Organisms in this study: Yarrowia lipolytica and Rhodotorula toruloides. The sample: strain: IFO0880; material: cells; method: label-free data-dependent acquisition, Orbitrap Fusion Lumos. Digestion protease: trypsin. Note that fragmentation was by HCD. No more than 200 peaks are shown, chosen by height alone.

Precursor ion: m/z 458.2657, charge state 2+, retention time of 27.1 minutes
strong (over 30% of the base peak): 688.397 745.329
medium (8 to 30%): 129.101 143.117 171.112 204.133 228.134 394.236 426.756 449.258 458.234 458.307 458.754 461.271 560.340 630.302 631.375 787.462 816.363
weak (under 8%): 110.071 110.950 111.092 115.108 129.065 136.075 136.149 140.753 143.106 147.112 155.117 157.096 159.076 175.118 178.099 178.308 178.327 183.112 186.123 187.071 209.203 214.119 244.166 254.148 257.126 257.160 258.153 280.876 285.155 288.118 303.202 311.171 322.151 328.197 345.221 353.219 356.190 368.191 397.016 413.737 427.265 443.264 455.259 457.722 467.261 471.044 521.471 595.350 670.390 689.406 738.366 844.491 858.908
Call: AGVGAVGTVGK
Reliability: very strong
Modified residues: none
Molecular formula: C39H70N12O13
Theoretical neutral mass: 914.5185 Da
Share of listed intensity explained: 59%
Observed mass: 914.517 Da
Assigned peaks:
* 688.40 = y8
* 461.27 = y5
* 560.34 = y6
* 631.38 = y7
* 143.12 = internal AV-CO
* 204.13 = y2
* 129.10 = y1-H2O
* 394.24 = y9++
* 449.26 = prec-H2O++
* 228.13 = b3
* 787.46 = y9
* 171.11 = internal AV
* 303.20 = y3
* 328.20 = a5
* 844.49 = y10
* 356.19 = b5
* 157.10 = internal GV
* 147.11 = y1
* 285.16 = b4
* 427.27 = a6
* 257.16 = a4
* 670.39 = y8-H2O
* 129.07 = b2
* 443.26 = y5-H2O
* 455.26 = b6
* 159.08 = internal GT
* 689.41 = y8 M+1
* 214.12 = internal GVG
* 186.12 = y2-H2O
* 413.74 = y10-H2O++